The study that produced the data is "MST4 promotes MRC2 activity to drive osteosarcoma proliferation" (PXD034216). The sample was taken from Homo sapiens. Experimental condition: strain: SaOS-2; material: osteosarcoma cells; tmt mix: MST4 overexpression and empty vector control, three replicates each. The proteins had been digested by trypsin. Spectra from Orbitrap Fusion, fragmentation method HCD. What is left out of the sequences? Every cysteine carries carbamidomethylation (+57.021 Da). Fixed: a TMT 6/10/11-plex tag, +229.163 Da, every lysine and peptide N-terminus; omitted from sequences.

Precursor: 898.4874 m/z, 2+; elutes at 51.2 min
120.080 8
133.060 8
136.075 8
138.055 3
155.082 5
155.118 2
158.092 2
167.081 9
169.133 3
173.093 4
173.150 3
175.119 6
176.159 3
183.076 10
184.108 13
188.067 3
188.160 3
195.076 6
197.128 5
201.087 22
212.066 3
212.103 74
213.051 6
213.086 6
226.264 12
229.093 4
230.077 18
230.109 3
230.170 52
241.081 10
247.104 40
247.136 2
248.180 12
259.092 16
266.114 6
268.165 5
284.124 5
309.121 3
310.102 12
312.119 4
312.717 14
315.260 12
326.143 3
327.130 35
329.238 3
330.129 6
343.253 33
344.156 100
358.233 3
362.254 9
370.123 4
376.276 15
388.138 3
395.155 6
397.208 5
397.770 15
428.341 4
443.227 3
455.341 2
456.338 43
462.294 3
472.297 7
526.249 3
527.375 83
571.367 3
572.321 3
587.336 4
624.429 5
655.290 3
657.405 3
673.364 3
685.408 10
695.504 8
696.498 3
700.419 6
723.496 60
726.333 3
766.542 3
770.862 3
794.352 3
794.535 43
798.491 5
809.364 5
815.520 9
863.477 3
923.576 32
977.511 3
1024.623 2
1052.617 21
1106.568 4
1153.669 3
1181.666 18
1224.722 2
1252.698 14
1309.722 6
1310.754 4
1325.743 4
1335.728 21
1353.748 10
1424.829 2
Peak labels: y1 +N (133.060); y2 +N (247.104); y3 +P (344.156); y4 +V (443.227); b1 +L (343.253); b2 +I (456.338); b3 +A (527.375); b4 +P (624.429); b5 +V (723.496); b6 +A (794.535); b7 +E (923.576); b8 +E (1052.617); b9 +E (1181.666); b10 +A (1252.698); b11 +T (1353.748); y2-H2O (229.093); y2-NH3 (230.077); y3-H2O (326.143); y3-NH3 (327.130); b11-H2O (1335.728); a1 (315.260); a2 (428.341); a5 (695.504); a6 (766.542); a8 (1024.623); a9 (1153.669); a11 (1325.743); internal AT-H2O (155.082); internal PV-CO (169.133); internal AT (173.093); internal AE-H2O (183.076); internal PN-CO (184.108); internal PV (197.128); internal AE (201.087); internal PN (212.103); internal EE-H2O (241.081); internal EE (259.092); internal APV (268.165); internal AEE-H2O (312.119); internal AEE (330.129); internal EEE-H2O (370.123); internal EEE (388.138); internal PVAE (397.208); internal PVAEE (526.249); internal PVAEEE (655.290); whole tag (230.170)
Candidates, best first:
  LIAPVAEEEATVPNN (secure)
Error: +2.0 ppm; Matched intensity: 75%; From protein: L-lactate dehydrogenase B chain (LDHB, P07195); Protein positions: 8-22; Taxon: Homo sapiens; Neutral mass: 1794.960 Da; Peptide ends: one end was not made by the enzyme